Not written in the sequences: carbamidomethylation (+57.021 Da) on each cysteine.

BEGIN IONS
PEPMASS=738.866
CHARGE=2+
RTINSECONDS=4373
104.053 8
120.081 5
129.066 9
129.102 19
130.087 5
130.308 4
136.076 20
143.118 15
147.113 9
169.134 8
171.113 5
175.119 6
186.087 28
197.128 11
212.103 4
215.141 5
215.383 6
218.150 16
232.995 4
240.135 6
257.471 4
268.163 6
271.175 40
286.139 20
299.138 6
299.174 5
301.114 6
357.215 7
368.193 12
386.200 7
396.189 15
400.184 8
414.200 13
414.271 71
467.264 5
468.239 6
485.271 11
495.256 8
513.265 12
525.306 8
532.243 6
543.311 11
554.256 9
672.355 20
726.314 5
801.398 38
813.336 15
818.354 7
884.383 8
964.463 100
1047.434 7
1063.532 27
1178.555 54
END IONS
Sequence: GAGLDVYEEEPVAK
Conf.: near certain
Mods: none
Chemical formula: C65H101N15O24
Calculated mass: 1475.7144 Da
Bond coverage: 11 of 13
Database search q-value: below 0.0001
Taxon: Bacillus atrophaeus
Order taken from the database: G1-A2, P11-V12
Ion assignments: y8 at 964.463, y4 at 414.271, y10 at 1178.555, a4 at 271.175, y7 at 801.398, b3 at 186.087, y9 at 1063.532, y6 at 672.355, int(GLD) at 286.139, immonium Y at 136.076, y1-H2O at 129.102, y2 at 218.150, int(GL-CO) at 143.118, b5-H2O at 396.189, b5 at 414.200, b6 at 513.265, y5 at 543.311, a6 at 485.271, int(PV) at 197.128, y1 at 147.113, b2 at 129.066, b6-H2O at 495.256, int(PV-CO) at 169.134, y5-H2O at 525.306, b4 at 299.174, int(GL) at 171.113, y1-NH3 at 130.087

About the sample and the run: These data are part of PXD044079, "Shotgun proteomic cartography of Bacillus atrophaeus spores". Taxonomy: Bacillus atrophaeus ATCC 9372. Recorded for this sample: strain: ATCC 9372; material: spores; extract: SDS-PAGE single band, trypsin digest. Digest: trypsin. Acquisition was done on Q Exactive HF.